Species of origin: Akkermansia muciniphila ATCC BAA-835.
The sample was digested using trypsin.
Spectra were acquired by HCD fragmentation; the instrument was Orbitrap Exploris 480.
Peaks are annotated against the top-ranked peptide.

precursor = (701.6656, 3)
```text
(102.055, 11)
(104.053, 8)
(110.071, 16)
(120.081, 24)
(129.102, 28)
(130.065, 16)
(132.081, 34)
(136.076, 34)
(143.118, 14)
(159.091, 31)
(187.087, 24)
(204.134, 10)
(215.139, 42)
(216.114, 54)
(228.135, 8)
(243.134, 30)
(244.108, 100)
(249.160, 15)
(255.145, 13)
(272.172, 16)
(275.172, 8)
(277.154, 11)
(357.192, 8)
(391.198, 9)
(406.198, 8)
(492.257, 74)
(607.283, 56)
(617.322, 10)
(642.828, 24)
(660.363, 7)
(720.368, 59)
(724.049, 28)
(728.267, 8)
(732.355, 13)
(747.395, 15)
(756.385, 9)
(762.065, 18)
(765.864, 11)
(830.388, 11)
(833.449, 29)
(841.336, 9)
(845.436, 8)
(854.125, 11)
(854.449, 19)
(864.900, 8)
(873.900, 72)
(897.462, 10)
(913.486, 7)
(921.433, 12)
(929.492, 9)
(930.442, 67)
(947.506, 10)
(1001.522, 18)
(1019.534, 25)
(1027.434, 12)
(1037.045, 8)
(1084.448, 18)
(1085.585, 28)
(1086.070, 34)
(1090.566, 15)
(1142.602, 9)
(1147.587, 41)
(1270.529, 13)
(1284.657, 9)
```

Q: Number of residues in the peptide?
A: 18 amino acid residues.

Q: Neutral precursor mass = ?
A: 2101.975 Da = 3 × (m/z − 1.00728).

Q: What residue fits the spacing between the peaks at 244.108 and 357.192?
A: The gap is 113.084, which matches leucine or isoleucine (L/I), residue mass 113.084.

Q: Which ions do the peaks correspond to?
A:
272.172  y2
492.257  y4
607.283  y5
720.368  y6
833.449  y7
1019.534  y8
1090.566  y9
1147.587  y10
1284.657  y11
642.828  y11 2+
765.864  y13 2+
830.388  y14 2+
873.900  y15 2+
930.442  y16 2+
244.108  b2
357.192  b3
1084.448  b10
1270.529  b11
255.145  y2-NH3
1001.522  y8-H2O
864.900  y15-H2O 2+
921.433  y16-H2O 2+
216.114  a2
102.055  immonium E
104.053  immonium M
110.071  immonium H
136.076  immonium Y
159.091  immonium W

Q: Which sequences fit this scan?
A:
1) GWLSEMDHGAWLLDGYPR, confident, 99%

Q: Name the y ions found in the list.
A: y2, y4, y5, y6, y7, y8, y9, y10, y11, y13, y14, y15 and y16.

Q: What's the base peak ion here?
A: Ion: b2. m/z: 244.108. Corresponds to the first 2 residues (GW), charge 1+.

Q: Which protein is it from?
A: Adenylate kinase (adk, B2UQN1), residues 74 to 91.